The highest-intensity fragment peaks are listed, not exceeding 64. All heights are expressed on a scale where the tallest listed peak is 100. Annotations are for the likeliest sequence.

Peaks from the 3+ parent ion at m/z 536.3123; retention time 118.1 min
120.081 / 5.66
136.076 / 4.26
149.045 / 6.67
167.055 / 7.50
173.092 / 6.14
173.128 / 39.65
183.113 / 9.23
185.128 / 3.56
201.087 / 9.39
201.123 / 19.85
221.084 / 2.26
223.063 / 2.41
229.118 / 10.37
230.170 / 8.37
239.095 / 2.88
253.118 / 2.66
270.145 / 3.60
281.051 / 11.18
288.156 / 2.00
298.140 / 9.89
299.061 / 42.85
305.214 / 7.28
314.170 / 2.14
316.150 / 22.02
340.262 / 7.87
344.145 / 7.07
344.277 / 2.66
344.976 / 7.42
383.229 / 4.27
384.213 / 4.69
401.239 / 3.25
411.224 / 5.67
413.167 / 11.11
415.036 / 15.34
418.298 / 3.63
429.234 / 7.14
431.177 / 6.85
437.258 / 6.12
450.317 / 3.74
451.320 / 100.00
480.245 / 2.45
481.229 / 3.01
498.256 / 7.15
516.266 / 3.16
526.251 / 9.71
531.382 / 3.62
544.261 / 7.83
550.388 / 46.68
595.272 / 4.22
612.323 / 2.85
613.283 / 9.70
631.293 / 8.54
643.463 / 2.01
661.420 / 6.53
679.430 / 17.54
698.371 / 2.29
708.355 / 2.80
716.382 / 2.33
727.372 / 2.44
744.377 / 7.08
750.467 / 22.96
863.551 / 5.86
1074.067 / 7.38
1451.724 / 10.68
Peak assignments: {"y1+": 451.32, "y2+": 550.39, "a2+": 173.13, "y4+": 750.47, "b3+": 316.15, "b2+": 201.12, "y3+": 679.43, "internal-LD": 229.12, "b3-H2O+": 298.14, "b5-H2O+": 526.25, "b6-H2O+": 613.28, "internal-AE": 201.09, "b2-H2O+": 183.11, "b6+": 631.29, "b5+": 544.26, "intact tag": 305.21, "b4+": 429.23, "b7+": 744.38, "internal-DLD": 344.15, "internal-DLDS": 431.18, "y3-H2O+": 661.42, "internal-AE-CO": 173.09, "y5+": 863.55, "b4-H2O+": 411.22, "internal-IA": 185.13, "a4+": 401.24, "a5+": 516.27, "a7+": 716.38, "internal-IAE": 314.17, "a3+": 288.16}
Likeliest peptide: SLDLDSIIAEVK[+304.2071] - 99%
Modifications: a TMTpro tag on K12
Molecular formula: C65[13C]7H124N14[15N]2O24
Precursor mass error: +0.0 ppm
Bond coverage: 10 of 11
Precursor neutral mass: 1605.915 Da
Residues whose order the peaks leave open: S1-L2

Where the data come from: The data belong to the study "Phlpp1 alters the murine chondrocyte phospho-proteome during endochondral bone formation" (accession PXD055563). Sample origin: Mus musculus. Recorded for this sample: material: chondrocytes; extract: total protein (unenriched); fraction: 10. Proteolytic enzyme: trypsin. Instrument used: Orbitrap Fusion Lumos.